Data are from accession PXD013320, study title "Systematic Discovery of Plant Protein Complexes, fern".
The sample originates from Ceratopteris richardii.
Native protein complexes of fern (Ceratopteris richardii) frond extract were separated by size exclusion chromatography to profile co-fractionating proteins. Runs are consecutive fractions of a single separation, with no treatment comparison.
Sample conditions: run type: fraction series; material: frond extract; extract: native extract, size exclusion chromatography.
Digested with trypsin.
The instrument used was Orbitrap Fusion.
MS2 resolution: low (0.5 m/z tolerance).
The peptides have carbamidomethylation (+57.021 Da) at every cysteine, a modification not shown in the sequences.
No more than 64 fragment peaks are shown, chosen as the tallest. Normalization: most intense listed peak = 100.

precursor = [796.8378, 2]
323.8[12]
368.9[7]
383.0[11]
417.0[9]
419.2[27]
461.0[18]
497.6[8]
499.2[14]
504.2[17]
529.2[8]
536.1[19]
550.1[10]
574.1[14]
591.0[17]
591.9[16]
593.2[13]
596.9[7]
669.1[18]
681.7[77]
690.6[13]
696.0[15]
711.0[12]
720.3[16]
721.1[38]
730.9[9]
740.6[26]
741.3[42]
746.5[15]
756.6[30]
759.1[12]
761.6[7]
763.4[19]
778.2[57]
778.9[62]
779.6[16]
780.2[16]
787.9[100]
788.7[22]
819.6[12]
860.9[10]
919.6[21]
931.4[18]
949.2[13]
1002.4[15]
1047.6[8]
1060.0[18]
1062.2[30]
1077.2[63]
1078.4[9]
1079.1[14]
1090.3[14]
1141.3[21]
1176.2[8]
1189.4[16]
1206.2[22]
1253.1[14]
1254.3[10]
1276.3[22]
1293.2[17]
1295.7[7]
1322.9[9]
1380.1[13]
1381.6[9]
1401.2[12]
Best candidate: DPSSEENNESSIER, probability 99%
Calculated mass: 1591.6598 Da
Share of listed intensity explained: 33%
Bond coverage: 9 of 13
Taxon: Ceratopteris richardii
Observed mass: 1591.661 Da
Residues whose order the peaks leave open: D1-P2, E6-N7, I12-R14
Interpreted peaks: 417.0: y3, 504.2: y4, 591.0: y5, 720.3: y6, 1077.2: y9, 1206.2: y10, 1293.2: y11, 690.6: y12^2, 759.1: b7, 1176.2: b11, 574.1: y5-17, 1276.3: y11-17, 681.7: y12-18^2, 368.9: b4-18, 1401.2: b13-17, 787.9: p-18^2